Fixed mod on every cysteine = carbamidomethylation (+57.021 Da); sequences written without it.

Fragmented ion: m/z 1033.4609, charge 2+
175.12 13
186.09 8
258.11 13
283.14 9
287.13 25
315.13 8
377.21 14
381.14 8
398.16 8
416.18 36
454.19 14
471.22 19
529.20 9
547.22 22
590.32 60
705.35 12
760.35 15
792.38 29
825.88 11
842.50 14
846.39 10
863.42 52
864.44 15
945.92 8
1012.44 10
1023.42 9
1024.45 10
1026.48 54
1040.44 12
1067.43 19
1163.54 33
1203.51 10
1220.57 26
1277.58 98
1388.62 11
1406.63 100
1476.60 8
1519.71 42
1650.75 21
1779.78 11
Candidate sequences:
1. TGQEMIEGGHYASDNVTTR | 0.99
Modified residues: none | Molecular formula: C84H132N26O33S | Calculated mass: 2064.9171 Da | Bond coverage: 14 of 18 | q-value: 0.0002 | Measured neutral mass: 2064.907 Da
Peaks accounted for:
175.12 13 y1
186.09 8 int GQ
258.11 13 int QE
283.14 9 ?
287.13 25 b3
315.13 8 int GQE
377.21 14 y3
381.14 8 ?
398.16 8 b4-H2O
416.18 36 b4
454.19 14 ?
471.22 19 ?
529.20 9 b5-H2O
547.22 22 b5
590.32 60 y5
705.35 12 y6
760.35 15 y14++
792.38 29 y7
825.88 11 y15++
842.50 14 ?
846.39 10 y8-NH3
863.42 52 y8
864.44 15 ?
945.92 8 y17-NH3++
1012.44 10 ?
1023.42 9 b10-NH3
1024.45 10 p-H2O++
1026.48 54 y9
1040.44 12 b10
1067.43 19 ?
1163.54 33 y10
1203.51 10 b11
1220.57 26 y11
1277.58 98 y12
1388.62 11 y13-H2O
1406.63 100 y13
1476.60 8 b14
1519.71 42 y14
1650.75 21 y15
1779.78 11 y16

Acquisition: Protease: trypsin. For these measurements the instrument was Q Exactive HF and fragmentation was done by HCD.